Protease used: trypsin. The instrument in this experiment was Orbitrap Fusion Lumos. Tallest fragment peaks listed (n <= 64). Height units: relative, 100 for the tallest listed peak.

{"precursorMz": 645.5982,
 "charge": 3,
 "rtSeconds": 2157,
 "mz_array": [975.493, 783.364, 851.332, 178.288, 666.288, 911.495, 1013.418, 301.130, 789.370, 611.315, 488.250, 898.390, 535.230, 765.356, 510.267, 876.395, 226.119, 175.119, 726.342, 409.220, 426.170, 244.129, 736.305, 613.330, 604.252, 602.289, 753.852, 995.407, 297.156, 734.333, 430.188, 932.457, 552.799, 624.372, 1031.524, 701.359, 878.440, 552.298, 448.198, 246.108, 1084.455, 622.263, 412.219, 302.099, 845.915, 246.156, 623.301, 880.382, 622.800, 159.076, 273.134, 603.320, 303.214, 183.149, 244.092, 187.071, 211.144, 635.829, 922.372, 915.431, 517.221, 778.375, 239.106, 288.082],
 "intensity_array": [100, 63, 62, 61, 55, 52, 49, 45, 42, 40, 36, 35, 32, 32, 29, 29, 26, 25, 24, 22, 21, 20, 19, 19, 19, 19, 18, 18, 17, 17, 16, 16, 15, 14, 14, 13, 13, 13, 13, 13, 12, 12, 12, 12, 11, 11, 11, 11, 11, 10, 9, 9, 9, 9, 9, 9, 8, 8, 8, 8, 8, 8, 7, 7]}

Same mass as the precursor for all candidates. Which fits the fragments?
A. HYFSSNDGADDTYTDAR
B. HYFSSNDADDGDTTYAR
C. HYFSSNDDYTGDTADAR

Selected: B, HYFSSNDADDGDTTYAR.

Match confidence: 0.99
Identified fragments: 783.364 is y7; 851.332 is b7; 1013.418 is y9; 301.130 is b2; 611.315 is y5; 898.390 is y8; 535.230 is b4; 765.356 is y7-H2O; 510.267 is y4; 175.119 is y1; 726.342 is y6; 409.220 is y3; 426.170 is b7++; 736.305 is b6; 604.252 is b5-H2O; 995.407 is y9-H2O; 297.156 is y5-H2O++; 430.188 is b3-H2O; 448.198 is b3; 1084.455 is y10; 622.263 is b5; 302.099 is internal-DAD; 246.156 is y2; 880.382 is y8-H2O; 159.076 is internal-DA-CO; 273.134 is a2; 187.071 is internal-DA; 922.372 is b8; 517.221 is b4-H2O; 288.082 is internal-DDG